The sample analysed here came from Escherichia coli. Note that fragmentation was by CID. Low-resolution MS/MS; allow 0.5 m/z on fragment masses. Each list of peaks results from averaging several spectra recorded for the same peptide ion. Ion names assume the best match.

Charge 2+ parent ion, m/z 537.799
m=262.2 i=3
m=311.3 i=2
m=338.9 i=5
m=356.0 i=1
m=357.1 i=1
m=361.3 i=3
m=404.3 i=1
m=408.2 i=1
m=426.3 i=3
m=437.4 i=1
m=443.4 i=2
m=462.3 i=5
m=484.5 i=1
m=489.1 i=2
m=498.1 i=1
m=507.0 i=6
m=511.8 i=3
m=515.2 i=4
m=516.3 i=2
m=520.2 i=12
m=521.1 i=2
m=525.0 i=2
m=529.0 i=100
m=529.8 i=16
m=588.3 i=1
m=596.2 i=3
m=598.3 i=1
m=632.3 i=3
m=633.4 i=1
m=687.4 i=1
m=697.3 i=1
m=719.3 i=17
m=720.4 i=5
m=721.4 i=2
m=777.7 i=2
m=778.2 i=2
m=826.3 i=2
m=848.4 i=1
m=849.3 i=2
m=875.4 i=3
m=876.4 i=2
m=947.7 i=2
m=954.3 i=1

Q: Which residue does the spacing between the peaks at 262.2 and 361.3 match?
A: The gap comes to 99.1. The residue that fits is valine (V), residue mass 99.1.

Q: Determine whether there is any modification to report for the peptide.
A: Negative.

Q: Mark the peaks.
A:
y2 262.2
y3 361.3
y4 462.3
y6 632.3
y7 719.3
y9 875.4
y5-H2O 515.2
b5-NH3 426.3
b7-NH3 596.2
prec-H2O++ 529.0
y6 isotope 633.4
y7 isotope 720.4
y9 isotope 876.4

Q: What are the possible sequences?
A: QAGVSVATVSR (near certain)

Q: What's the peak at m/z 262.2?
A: m/z 262.2 is due to y2, that is, the last 2 residues (SR), charge 1+.

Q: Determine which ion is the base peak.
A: At m/z 529.0: prec-H2O++, corresponding to the whole peptide after loss of water.